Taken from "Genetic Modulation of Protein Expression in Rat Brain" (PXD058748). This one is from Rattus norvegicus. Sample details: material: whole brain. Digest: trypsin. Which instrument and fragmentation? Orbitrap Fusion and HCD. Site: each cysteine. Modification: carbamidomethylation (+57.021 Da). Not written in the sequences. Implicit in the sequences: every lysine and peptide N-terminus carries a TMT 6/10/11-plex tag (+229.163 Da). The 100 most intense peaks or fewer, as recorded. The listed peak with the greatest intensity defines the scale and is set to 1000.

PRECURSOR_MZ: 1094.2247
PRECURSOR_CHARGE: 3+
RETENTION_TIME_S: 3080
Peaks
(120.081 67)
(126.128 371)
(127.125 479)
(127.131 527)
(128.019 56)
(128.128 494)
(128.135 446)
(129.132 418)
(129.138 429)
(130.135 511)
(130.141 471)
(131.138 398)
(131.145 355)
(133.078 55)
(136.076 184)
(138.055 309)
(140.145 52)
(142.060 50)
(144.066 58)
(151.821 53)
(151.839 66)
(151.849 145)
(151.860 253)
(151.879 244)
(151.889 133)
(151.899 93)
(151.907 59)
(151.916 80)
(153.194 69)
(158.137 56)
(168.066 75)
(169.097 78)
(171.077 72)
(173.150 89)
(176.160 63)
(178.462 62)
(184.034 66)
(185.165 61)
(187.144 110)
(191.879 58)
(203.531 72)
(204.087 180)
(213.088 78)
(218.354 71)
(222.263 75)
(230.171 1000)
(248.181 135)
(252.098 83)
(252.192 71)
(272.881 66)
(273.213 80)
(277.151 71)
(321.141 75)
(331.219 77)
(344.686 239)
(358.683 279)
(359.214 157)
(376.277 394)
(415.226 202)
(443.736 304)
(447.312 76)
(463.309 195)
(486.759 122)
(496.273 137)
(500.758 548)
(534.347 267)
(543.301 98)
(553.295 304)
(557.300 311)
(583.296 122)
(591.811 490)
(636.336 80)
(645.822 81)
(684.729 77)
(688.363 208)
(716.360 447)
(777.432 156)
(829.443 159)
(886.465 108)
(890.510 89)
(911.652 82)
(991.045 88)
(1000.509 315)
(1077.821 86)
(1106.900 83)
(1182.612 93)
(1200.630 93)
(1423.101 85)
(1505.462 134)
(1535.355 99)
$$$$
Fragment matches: 376.28 y1, 463.31 y2, 534.35 y3, 777.43 y5, 890.51 y6, 359.21 b1, 496.27 b2, 553.30 b3, 277.15 b3 2+, 716.36 b4, 358.68 b4 2+, 829.44 b5, 415.23 b5 2+, 886.47 b6, 443.74 b6 2+, 1000.51 b7, 500.76 b7 2+, 557.30 b8 2+, 1200.63 b9, 636.34 b10 2+, 1182.61 b9-H2O, 591.81 b9-H2O 2+, 331.22 a1, 688.36 a4, 136.08 imm Y, 230.17 intact tag, 126.13 tag reporter, 127.13 tag reporter, 127.13 tag reporter, 128.13 tag reporter, 128.14 tag reporter, 129.13 tag reporter, 129.14 tag reporter, 130.14 tag reporter, 130.14 tag reporter, 131.14 tag reporter, 131.15 tag reporter
Leading candidate: EHGYLGNLSAVSSSEGTIEETLNEASK, near certain, 99%
Molecular formula: C134[13C]8H228N34[15N]2O52; Calculated mass: 3279.6512 Da; Precursor error: +0.3 ppm; Matched intensity: 69%; Backbone bonds with an ion: 15 of 26; Protein match: Reticulon-4 (Rtn4, Q9JK11); Residues whose order the peaks leave open: V11-T21, N23-E24